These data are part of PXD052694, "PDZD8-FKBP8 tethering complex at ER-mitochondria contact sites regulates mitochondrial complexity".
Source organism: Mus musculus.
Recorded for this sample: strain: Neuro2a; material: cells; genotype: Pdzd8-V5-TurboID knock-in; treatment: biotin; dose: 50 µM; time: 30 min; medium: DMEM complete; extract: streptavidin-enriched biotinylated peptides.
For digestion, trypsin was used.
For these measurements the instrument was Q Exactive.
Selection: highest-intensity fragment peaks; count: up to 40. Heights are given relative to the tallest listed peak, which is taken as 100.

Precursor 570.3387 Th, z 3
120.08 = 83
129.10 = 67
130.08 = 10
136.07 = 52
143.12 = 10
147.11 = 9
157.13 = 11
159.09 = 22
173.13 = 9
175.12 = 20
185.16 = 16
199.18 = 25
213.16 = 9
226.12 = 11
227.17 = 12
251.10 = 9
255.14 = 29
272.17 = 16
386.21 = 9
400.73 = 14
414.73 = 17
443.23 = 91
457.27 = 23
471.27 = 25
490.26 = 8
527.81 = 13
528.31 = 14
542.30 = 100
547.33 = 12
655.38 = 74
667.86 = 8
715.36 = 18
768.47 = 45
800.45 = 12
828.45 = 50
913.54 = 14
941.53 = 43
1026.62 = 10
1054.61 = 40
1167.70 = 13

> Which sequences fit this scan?
FWRPQLLLLVGNPR
Posterior probability: 0.99

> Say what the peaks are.
120.08 = imm(F) | 159.09 = imm(W) | 175.12 = y1+ | 185.16 = internal LV-CO | 199.18 = internal LL-CO | 213.16 = internal LV | 226.12 = internal PQ | 227.17 = internal LL | 255.14 = y2-NH3+ | 272.17 = y2+ | 386.21 = y3+ | 414.73 = b6++ | 443.23 = y4+ | 471.27 = b7++ | 490.26 = b3+ | 527.81 = b8++ | 528.31 = b8++ isotope | 542.30 = y5+ | 655.38 = y6+ | 715.36 = b5+ | 768.47 = y7+ | 800.45 = a6+ | 828.45 = b6+ | 913.54 = a7+ | 941.53 = b7+ | 1026.62 = a8+ | 1054.61 = b8+ | 1167.70 = b9+

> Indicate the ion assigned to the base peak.
m/z 542.30 = y5+; the last 5 residues (VGNPR), charge 1+.

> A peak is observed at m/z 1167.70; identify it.
m/z 1167.70, ion b9+, the first 9 residues (FWRPQLLLL), charge 1+.

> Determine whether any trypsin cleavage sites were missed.
Zero.

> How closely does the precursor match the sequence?
Calculated m/z: 570.3385; error: +0.3 ppm.